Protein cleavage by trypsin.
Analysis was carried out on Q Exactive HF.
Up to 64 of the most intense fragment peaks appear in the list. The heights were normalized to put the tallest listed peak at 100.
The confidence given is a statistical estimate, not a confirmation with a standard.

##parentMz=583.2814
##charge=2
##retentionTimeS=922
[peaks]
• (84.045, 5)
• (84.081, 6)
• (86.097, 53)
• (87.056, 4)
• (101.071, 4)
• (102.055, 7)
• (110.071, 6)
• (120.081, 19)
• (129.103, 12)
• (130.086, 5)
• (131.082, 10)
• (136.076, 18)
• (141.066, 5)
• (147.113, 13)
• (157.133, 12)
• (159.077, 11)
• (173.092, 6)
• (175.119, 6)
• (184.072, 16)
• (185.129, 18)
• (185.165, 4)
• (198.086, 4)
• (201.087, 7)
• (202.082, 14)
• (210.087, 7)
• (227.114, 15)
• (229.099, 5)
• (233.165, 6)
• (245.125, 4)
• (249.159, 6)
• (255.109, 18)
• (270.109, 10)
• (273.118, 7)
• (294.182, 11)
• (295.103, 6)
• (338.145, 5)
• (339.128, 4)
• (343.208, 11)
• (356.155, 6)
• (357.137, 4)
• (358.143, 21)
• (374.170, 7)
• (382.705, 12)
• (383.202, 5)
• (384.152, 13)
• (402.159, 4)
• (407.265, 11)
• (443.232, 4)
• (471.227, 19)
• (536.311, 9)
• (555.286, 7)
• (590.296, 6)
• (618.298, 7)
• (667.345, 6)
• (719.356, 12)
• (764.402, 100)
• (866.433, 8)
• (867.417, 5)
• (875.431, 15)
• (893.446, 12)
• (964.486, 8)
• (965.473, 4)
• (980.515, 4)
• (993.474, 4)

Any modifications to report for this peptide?
The answer is no.

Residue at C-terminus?
Lysine, K.

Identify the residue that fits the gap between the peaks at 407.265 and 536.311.
They sit 129.046 apart, and that matches glutamate (E) (residue mass 129.043).

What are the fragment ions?
147.113 (y(1) +K), 294.182 (y(2) +F), 407.265 (y(3) +L), 536.311 (y(4) +E), 667.345 (y(5) +M), 764.402 (y(6) +P), 382.705 (y(6)++), 893.446 (y(7) +E), 964.486 (y(8) +A), 202.082 (b(3) +GGS), 273.118 (b(4) +A), 402.159 (b(5) +E), 129.103 (y(1)-H2O), 130.086 (y(1)-NH3), 875.431 (y(7)-H2O), 184.072 (b(3)-H2O), 255.109 (b(4)-H2O), 384.152 (b(5)-H2O), 87.056 (a(2)), 245.125 (a(4)), 374.170 (a(5)), 131.082 (internal-SA-CO), 141.066 (internal-SA-H2O), 159.077 (internal-SA), 173.092 (internal-AE-CO), 201.087 (internal-AE), 229.099 (internal-PM), 358.143 (internal-EPM), 471.227 (internal-PMEL), 618.298 (internal-PMELF), 84.045 (immonium E-H2O), 84.081 (immonium K-NH3), 86.097 (immonium L/I), 102.055 (immonium E), 120.081 (immonium F)

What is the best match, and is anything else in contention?
1. GGSAEPMELFK 0.99

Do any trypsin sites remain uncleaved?
Zero.